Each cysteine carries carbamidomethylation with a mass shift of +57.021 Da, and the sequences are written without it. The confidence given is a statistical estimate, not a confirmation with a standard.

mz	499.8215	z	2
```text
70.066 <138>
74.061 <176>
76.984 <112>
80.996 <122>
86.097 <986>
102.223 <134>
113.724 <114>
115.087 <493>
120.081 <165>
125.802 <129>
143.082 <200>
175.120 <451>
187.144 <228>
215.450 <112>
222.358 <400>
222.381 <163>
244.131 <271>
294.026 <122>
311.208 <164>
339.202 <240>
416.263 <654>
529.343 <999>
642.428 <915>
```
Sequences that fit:
1) AATLLIGAIR | 0.99
Modifications: none; Molecular formula: C45H83N13O12; Explained intensity: 72%; Cleavages seen: 6 of 9; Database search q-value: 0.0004; Protein's organism: Sordaria macrospora; Precursor neutral mass: 997.628 Da; Order not shown by the fragments: G7-I9
Assigned peaks: 74.061 -> T immonium, 86.097 -> L/I immonium, 115.087 -> a2, 143.082 -> b2, 175.120 -> y1, 244.131 -> b3, 339.202 -> b4-H2O, 416.263 -> y4, 529.343 -> y5, 642.428 -> y6

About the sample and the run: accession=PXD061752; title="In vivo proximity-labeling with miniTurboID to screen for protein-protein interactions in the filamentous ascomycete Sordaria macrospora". This one is from Sordaria macrospora. The digest was prepared with trypsin. The data come from Q Exactive HF. Peaks come from MaxQuant's processed lists, in which most multiply charged fragments are given as 1+.